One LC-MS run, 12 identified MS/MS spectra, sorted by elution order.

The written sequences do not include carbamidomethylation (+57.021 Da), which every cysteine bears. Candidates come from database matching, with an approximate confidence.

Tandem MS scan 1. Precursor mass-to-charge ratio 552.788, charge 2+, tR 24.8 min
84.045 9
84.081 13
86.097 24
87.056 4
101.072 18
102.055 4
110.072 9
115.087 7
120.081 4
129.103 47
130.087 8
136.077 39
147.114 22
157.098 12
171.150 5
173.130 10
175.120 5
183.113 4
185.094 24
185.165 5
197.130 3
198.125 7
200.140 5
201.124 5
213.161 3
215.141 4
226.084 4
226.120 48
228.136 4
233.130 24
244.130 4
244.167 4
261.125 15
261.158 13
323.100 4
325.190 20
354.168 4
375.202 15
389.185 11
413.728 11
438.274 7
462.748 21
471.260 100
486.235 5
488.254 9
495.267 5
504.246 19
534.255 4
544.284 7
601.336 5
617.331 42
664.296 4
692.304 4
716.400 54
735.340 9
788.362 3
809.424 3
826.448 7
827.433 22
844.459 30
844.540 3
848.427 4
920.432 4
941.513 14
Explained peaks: 147.114 y1 | 261.158 y2 | 375.202 y3 | 504.246 y4 | 617.331 y5 | 716.400 y6 | 844.459 y7 | 941.513 y8 | 471.260 y8++ | 261.125 b2 | 389.185 b3 | 488.254 b4 | 601.336 b5 | 129.103 y1-H2O | 130.087 y1-NH3 | 244.130 y2-NH3 | 486.235 y4-H2O | 826.448 y7-H2O | 827.433 y7-NH3 | 413.728 y7-H2O++ | 462.748 y8-NH3++ | 233.130 a2 | 544.284 p-NH3++ | 185.165 internal VI-CO | 198.125 internal PQ-CO | 200.140 internal QV-CO | 213.161 internal VI | 226.120 internal PQ | 228.136 internal QV | 325.190 internal PQV | 438.274 internal PQVI | 84.045 imm. E-H2O | 84.081 imm. K-NH3 | 86.097 imm. L/I | 87.056 imm. N | 101.072 imm. Q | 102.055 imm. E | 136.077 imm. Y
Assignment: YPQVIENNK (0.99)
From protein: Uncharacterized protein (CTM46_00245, A0A2D3LLQ8)
Taxon: Prevotella intermedia
Order not shown by the fragments: none

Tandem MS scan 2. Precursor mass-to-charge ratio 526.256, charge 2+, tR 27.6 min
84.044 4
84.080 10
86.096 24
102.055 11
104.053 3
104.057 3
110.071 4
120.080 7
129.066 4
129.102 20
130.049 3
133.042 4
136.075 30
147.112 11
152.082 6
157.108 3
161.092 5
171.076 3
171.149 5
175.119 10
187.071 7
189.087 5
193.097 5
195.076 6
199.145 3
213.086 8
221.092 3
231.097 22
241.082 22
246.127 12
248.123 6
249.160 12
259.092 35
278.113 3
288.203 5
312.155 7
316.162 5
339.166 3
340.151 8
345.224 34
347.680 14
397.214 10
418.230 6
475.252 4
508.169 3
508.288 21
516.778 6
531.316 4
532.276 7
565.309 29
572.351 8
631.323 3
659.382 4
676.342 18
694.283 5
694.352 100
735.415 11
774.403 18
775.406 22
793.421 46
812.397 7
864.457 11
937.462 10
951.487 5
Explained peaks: 175.119 y1 | 288.203 y2 | 345.224 y3 | 508.288 y4 | 565.309 y5 | 694.352 y6 | 347.680 y6++ | 793.421 y7 | 397.214 y7++ | 259.092 b2 | 157.108 y1-H2O | 676.342 y6-H2O | 339.166 y6-NH3++ | 775.406 y7-H2O | 241.082 b2-H2O | 340.151 b3-H2O | 102.055 a1 | 231.097 a2 | 187.071 internal EG | 193.097 internal GY-CO | 221.092 internal GY | 278.113 internal GYG | 84.044 imm. E-H2O | 86.096 imm. L/I | 136.075 imm. Y
Assignment: EEVEGYGLR (0.99)
Order not shown by the fragments: none

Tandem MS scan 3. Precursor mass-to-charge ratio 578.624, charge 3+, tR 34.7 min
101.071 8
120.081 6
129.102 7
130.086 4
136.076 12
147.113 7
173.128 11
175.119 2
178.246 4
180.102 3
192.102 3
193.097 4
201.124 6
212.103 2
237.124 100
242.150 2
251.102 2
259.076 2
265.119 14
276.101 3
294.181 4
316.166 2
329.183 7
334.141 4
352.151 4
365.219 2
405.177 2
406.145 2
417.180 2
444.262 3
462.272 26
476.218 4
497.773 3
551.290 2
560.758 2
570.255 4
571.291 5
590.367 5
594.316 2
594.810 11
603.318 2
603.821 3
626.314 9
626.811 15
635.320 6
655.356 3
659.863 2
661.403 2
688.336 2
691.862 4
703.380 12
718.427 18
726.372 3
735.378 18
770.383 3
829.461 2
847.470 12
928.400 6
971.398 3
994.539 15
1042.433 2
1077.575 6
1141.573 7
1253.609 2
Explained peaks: 147.113 y1 | 294.181 y2 | 365.219 y3 | 462.272 y4 | 590.367 y5 | 661.403 y6 | 718.427 y7 | 847.470 y8 | 994.539 y9 | 497.773 y9++ | 1141.573 y10 | 571.291 y10++ | 635.320 y11++ | 691.862 y12++ | 735.378 y13++ | 265.119 b2 | 352.151 b3 | 129.102 y1-H2O | 130.086 y1-NH3 | 444.262 y4-H2O | 829.461 y8-H2O | 1077.575 y10-CH4SO | 603.318 y11-CH4SO++ | 626.314 y11-H2O++ | 626.811 y11-NH3++ | 659.863 y12-CH4SO++ | 703.380 y13-CH4SO++ | 726.372 y13-H2O++ | 334.141 b3-H2O | 237.124 a2 | 173.128 internal SL-CO | 201.124 internal SL | 242.150 internal LQ | 251.102 internal YS | 276.101 internal QM[Oxidation] | 316.166 internal PAF | 329.183 internal SLQ | 405.177 internal FEGA | 476.218 internal SLQM[Oxidation] | 101.071 imm. Q | 120.081 imm. F | 136.076 imm. Y
Assignment: TYSLQM[Oxidation]FEGAKPAFK (0.99)
Order not shown by the fragments: T1-Y2

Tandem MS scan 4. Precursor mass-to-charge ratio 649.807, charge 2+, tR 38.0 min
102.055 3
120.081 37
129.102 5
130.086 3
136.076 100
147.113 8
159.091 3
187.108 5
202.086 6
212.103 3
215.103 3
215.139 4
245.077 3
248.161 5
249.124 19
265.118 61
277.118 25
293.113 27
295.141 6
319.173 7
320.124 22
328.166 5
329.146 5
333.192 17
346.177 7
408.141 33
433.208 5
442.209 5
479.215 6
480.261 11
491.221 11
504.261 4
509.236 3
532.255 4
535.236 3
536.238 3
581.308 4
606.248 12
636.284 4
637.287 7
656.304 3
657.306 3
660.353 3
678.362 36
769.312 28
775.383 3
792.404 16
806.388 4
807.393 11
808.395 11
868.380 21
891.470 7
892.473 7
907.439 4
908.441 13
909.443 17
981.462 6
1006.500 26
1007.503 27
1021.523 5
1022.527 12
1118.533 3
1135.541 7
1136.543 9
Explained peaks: 147.113 y1 | 333.192 y2 | 480.261 y3 | 581.308 y4 | 678.362 y5 | 792.404 y6 | 891.470 y7 | 1006.500 y8 | 1135.541 y9 | 293.113 b2 | 408.141 b3 | 129.102 y1-H2O | 130.086 y1-NH3 | 660.353 y5-H2O | 775.383 y6-NH3 | 265.118 a2 | 187.108 internal DV-CO | 212.103 internal NP | 215.103 internal DV | 245.077 internal ED | 249.124 internal TF | 328.166 internal PTF-H2O | 329.146 internal DVN | 346.177 internal PTF | 532.255 internal PTFW | 102.055 imm. E | 120.081 imm. F | 136.076 imm. Y | 159.091 imm. W | 892.473 y7 13C | 1007.503 y8 13C
Assignment: YEDVNPTFWK (0.99)
Order not shown by the fragments: none

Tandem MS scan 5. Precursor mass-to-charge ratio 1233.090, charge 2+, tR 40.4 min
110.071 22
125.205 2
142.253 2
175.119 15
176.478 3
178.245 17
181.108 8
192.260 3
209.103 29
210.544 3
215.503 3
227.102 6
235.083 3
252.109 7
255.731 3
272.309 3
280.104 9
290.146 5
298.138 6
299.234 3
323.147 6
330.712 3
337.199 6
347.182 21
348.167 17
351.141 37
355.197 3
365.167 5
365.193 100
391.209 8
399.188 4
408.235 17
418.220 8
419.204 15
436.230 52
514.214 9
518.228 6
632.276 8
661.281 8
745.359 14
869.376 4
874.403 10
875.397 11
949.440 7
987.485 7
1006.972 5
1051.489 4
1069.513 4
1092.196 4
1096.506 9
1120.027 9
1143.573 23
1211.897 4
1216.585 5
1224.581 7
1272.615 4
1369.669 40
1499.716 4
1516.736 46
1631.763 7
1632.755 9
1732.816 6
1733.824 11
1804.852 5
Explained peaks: 175.119 y1 | 290.146 y2 | 518.228 y4 | 632.276 y5 | 745.359 y6 | 874.403 y7 | 987.485 y8 | 1143.573 y10 | 1272.615 y11 | 1369.669 y12 | 1516.736 y13 | 1631.763 y14 | 1732.816 y15 | 365.193 b3 | 436.230 b4 | 949.440 b9 | 1096.506 b10 | 1499.716 y13-NH3 | 1006.972 y18-NH3++ | 347.182 b3-H2O | 348.167 b3-NH3 | 418.220 b4-H2O | 419.204 b4-NH3 | 337.199 a3 | 408.235 a4 | 1224.581 p-NH3++ | 181.108 internal HA-CO | 209.103 internal HA | 227.102 internal PE | 252.109 internal NH | 298.138 internal APE | 323.147 internal NHA | 399.188 internal PEAT | 514.214 internal PEATD | 661.281 internal PEATDF | 110.071 imm. H | 1632.755 y14 13C | 1733.824 y15 13C
Assignment: LNHAPEATDFPEGVIELNNNDR (0.99)
Order not shown by the fragments: L1-H3, P5-A7, G13-V14

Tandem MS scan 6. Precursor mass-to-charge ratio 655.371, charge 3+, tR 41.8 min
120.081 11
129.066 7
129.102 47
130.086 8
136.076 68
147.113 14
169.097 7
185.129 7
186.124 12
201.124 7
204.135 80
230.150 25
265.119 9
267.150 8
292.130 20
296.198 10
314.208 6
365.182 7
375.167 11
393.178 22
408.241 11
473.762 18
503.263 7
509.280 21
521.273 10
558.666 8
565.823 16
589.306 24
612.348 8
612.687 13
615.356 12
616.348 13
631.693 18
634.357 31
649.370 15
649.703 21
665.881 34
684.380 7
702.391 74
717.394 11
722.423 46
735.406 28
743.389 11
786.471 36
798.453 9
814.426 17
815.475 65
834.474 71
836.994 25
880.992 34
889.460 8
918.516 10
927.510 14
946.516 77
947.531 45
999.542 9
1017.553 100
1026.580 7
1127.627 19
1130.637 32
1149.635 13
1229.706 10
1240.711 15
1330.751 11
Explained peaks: 147.113 y1 | 204.135 y2 | 589.306 y5 | 702.391 y6 | 815.475 y7 | 408.241 y7++ | 946.516 y8 | 473.762 y8++ | 1017.553 y9 | 509.280 y9++ | 1130.637 y10 | 565.823 y10++ | 1229.706 y11 | 615.356 y11++ | 1330.751 y12 | 665.881 y12++ | 722.423 y13++ | 786.471 y14++ | 836.994 y15++ | 612.687 y16+++ | 631.693 y17+++ | 129.066 b2 | 292.130 b3 | 393.178 b4 | 521.273 b5 | 634.357 b6 | 735.406 b7 | 834.474 b8 | 1149.635 b11 | 880.992 b16++ | 129.102 y1-H2O | 130.086 y1-NH3 | 186.124 y2-H2O | 684.380 y6-H2O | 798.453 y7-NH3 | 999.542 y9-H2O | 375.167 b4-H2O | 503.263 b5-H2O | 616.348 b6-H2O | 717.394 b7-H2O | 365.182 a4 | 649.370 p-H2O+++ | 649.703 p-NH3+++ | 185.129 internal IA | 201.124 internal TV | 230.150 internal TK | 265.119 internal YT | 296.198 internal LTV-H2O | 314.208 internal LTV | 136.076 imm. Y
Assignment: AGYTKLTVIAMIIRNDGK (0.99)
Order not shown by the fragments: R14-D16

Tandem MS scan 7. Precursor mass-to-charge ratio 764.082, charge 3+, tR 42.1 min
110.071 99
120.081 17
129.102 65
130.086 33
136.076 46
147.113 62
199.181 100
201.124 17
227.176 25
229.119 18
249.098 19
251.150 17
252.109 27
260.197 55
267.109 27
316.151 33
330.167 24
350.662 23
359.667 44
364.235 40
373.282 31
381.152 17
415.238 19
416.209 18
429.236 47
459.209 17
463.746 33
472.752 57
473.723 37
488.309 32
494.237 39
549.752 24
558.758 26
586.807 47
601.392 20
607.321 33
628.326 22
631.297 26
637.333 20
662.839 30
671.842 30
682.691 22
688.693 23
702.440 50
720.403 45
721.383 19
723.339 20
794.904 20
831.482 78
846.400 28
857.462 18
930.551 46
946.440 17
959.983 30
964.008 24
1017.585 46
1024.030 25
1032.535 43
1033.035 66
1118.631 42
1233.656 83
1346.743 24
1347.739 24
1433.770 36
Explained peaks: 147.113 y1 | 260.197 y2 | 373.282 y3 | 488.309 y4 | 601.392 y5 | 702.440 y6 | 831.482 y7 | 930.551 y8 | 1017.585 y9 | 1118.631 y10 | 1233.656 y11 | 1346.743 y12 | 1433.770 y13 | 964.008 y17++ | 1032.535 y18++ | 688.693 y18+++ | 227.176 b2 | 364.235 b3 | 607.321 b5 | 720.403 b6 | 857.462 b7 | 429.236 b7++ | 472.752 b8++ | 586.807 b10++ | 637.333 b11++ | 794.904 b14++ | 129.102 y1-H2O | 130.086 y1-NH3 | 1024.030 y18-NH3++ | 463.746 b8-H2O++ | 628.326 b11-H2O++ | 671.842 b12-H2O++ | 721.383 b13-H2O++ | 199.181 a2 | 201.124 internal SI | 229.119 internal ID | 251.150 internal IH | 252.109 internal HN | 316.151 internal SID | 330.167 internal IDT | 381.152 internal HNE | 459.209 internal ETLD | 494.237 internal IHNE | 110.071 imm. H | 1033.035 y18++ 13C | 1347.739 y12 13C
Assignment: IIHNELHSIDTSVETLDILK (0.99)
Order not shown by the fragments: N4-E5

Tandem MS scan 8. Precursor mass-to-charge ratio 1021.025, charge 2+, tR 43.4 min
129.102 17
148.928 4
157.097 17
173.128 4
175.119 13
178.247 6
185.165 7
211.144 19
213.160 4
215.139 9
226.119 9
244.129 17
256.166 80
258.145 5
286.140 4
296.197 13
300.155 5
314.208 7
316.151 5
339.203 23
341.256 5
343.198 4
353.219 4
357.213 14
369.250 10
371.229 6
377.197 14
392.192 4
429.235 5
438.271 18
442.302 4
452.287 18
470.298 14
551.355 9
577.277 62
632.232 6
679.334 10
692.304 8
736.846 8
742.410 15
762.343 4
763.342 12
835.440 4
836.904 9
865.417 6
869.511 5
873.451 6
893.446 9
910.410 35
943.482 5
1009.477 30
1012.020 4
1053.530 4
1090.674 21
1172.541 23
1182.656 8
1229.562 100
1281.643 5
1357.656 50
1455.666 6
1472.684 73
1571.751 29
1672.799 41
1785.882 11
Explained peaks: 175.119 y1 | 377.197 y3 | 577.277 y5 | 692.304 y6 | 763.342 y7 | 910.410 y8 | 1009.477 y9 | 1172.541 y10 | 1229.562 y11 | 1357.656 y12 | 679.334 y12++ | 1472.684 y13 | 736.846 y13++ | 1571.751 y14 | 1672.799 y15 | 836.904 y15++ | 1785.882 y16 | 893.446 y16++ | 157.097 b2 | 256.166 b3 | 369.250 b4 | 470.298 b5 | 869.511 b9 | 1455.666 y13-NH3 | 452.287 b5-H2O | 551.355 b6-H2O | 129.102 a2 | 341.256 a4 | 442.302 a5 | 1012.020 p-H2O++ | 185.165 internal VI-CO | 213.160 internal VI | 215.139 internal IT | 244.129 internal DK | 296.197 internal VIT-H2O | 314.208 internal VIT | 316.151 internal TVD | 343.198 internal VDK | 429.235 internal ITVD
Assignment: GVVITVDKGYVFADAEAMR (0.99)
From protein: Sec translocon accessory complex subunit YajC (yajC, A0A1P8JK14)
Taxon: Prevotella intermedia
Order not shown by the fragments: G1-V2, A15-E16, A17-M18
Looks chimeric with: GLDVETTGSPIVMPAGEQIK (2+, m/z 1021.53): 286.140 b3 | 742.410 y7 | 873.451 y8 | 1182.656 y11

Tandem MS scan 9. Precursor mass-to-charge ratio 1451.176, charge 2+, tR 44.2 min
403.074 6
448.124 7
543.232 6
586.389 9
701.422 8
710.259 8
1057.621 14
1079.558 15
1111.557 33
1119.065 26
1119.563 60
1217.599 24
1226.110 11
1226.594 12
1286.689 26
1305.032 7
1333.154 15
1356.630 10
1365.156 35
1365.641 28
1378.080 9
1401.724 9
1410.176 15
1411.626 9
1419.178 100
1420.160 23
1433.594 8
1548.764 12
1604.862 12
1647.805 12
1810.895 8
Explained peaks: 586.389 y5 | 701.422 y6 | 1057.621 y9 | 1286.689 y11 | 1401.724 y12 | 1548.764 y13 | 1810.895 y15 | 1111.557 y19++ | 1226.110 y21++ | 1365.156 y23++ | 1079.558 y19-CH4SO++ | 1217.599 y21-NH3++ | 1333.154 y23-CH4SO++ | 1356.630 y23-NH3++ | 1419.178 p-CH4SO++
Assignment: GDYDQTPSNLYVM[Oxidation]DNDKVEDVLNIK (0.90)
Order not shown by the fragments: G1-D2, Y3-D4, Q5-T6, P7-L10, Y11-V12, N15-D16, K17-E19, V21-K25

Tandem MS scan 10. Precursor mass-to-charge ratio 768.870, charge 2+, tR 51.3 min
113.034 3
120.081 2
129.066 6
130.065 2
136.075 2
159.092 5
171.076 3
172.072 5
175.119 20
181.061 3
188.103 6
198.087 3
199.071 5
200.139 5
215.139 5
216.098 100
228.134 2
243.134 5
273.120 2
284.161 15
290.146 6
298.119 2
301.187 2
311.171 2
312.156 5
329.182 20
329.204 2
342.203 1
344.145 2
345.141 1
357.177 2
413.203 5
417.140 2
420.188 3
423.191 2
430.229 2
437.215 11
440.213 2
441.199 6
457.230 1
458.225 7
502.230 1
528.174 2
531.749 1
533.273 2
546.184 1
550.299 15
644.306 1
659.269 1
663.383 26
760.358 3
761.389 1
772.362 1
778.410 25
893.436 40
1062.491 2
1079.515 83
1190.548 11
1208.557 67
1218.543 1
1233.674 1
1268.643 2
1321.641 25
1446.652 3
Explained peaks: 175.119 y1 | 290.146 y2 | 437.215 y3 | 550.299 y4 | 663.383 y5 | 778.410 y6 | 893.436 y7 | 1079.515 y8 | 1208.557 y9 | 1321.641 y10 | 216.098 b2 | 329.182 b3 | 458.225 b4 | 644.306 b5 | 273.120 y2-NH3 | 420.188 y3-NH3 | 533.273 y4-NH3 | 761.389 y6-NH3 | 1062.491 y8-NH3 | 531.749 y8-NH3++ | 1190.548 y9-H2O | 198.087 b2-H2O | 199.071 b2-NH3 | 311.171 b3-H2O | 312.156 b3-NH3 | 440.213 b4-H2O | 441.199 b4-NH3 | 188.103 a2 | 301.187 a3 | 430.229 a4 | 760.358 p-NH3++ | 200.139 internal NI-CO | 215.139 internal IE-CO | 228.134 internal NI | 243.134 internal IE | 342.203 internal DIL | 344.145 internal DDI | 357.177 internal NIE | 417.140 internal WDD | 457.230 internal DDIL | 546.184 internal EWDD | 120.081 imm. F | 159.092 imm. W
Assignment: TNIEWDDILFDR (0.99)
Order not shown by the fragments: T1-N2

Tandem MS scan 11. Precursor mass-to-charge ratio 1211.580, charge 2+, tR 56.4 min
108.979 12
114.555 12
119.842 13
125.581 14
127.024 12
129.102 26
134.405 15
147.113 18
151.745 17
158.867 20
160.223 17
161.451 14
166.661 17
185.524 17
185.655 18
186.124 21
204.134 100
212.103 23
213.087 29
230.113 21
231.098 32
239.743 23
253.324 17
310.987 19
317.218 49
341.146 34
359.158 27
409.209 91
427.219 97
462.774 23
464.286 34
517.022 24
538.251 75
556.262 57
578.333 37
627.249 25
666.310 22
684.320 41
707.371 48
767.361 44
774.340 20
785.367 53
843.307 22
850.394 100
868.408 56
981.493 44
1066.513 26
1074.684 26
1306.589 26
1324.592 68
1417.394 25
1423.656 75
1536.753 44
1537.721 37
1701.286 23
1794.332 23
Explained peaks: 147.113 y1 | 204.134 y2 | 317.218 y3 | 464.286 y4 | 578.333 y5 | 707.371 y6 | 1066.513 y9 | 1324.592 y11 | 1423.656 y12 | 1536.753 y13 | 213.087 b2 | 427.219 b4 | 556.262 b5 | 684.320 b6 | 785.367 b7 | 129.102 y1-H2O | 186.124 y2-H2O | 1306.589 y11-H2O | 409.209 b4-H2O | 538.251 b5-H2O | 666.310 b6-H2O | 767.361 b7-H2O | 868.408 b8-H2O | 981.493 b9-H2O | 212.103 internal QT-H2O | 230.113 internal QT | 231.098 internal TE | 341.146 internal TEQ-H2O | 359.158 internal TEQ
Assignment: [Gln->pyro-Glu]-QTLTEQTTLVEEETEENFIGK (0.99)
Order not shown by the fragments: Q1-T2, L3-T4, E13-E15

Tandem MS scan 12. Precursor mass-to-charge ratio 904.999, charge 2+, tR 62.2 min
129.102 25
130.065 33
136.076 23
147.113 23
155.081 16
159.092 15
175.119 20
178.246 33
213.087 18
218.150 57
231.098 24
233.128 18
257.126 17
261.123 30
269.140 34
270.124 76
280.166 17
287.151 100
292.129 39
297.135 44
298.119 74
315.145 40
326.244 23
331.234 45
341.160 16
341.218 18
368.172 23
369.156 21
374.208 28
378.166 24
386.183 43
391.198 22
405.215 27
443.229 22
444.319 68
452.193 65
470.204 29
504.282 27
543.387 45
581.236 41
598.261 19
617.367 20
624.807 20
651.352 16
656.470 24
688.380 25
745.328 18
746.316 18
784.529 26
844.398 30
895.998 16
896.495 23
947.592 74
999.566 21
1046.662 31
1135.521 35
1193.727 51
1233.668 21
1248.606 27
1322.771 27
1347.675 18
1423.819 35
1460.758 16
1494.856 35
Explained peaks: 147.113 y1 | 218.150 y2 | 331.234 y3 | 444.319 y4 | 543.387 y5 | 656.470 y6 | 784.529 y7 | 947.592 y8 | 1046.662 y9 | 1193.727 y10 | 1322.771 y11 | 1423.819 y12 | 1494.856 y13 | 315.145 b2 | 386.183 b3 | 129.102 y1-H2O | 297.135 b2-H2O | 298.119 b2-NH3 | 368.172 b3-H2O | 369.156 b3-NH3 | 470.204 b4-NH3 | 598.261 b5-H2O | 745.328 b6-H2O | 746.316 b6-NH3 | 844.398 b7-H2O | 1135.521 b9-H2O | 1248.606 b10-H2O | 1347.675 b11-H2O | 1460.758 b12-H2O | 287.151 a2 | 895.998 p-H2O++ | 896.495 p-NH3++ | 213.087 internal TE-H2O | 231.098 internal TE | 292.129 internal YQ | 326.244 internal IVL | 341.218 internal QIV | 378.166 internal TEF | 405.215 internal YQI | 136.076 imm. Y | 159.092 imm. W
Assignment: QWATEFVYQIVLLAK (0.99)
Order not shown by the fragments: Q1-W2
Looks chimeric with: INYLAYAPEIAAVMLR (2+, m/z 904.49): 175.119 y1 | 391.198 b3 | 504.282 b4 | 999.566 y9 | 1233.668 y11

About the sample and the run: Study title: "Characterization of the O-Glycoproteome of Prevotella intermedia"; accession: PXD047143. Origin (species): Prevotella intermedia ATCC 25611 = DSM 20706. Sample conditions: strain: ATCC 25611. The peptides come from proteins digested with trypsin. Recorded on Orbitrap Fusion Lumos.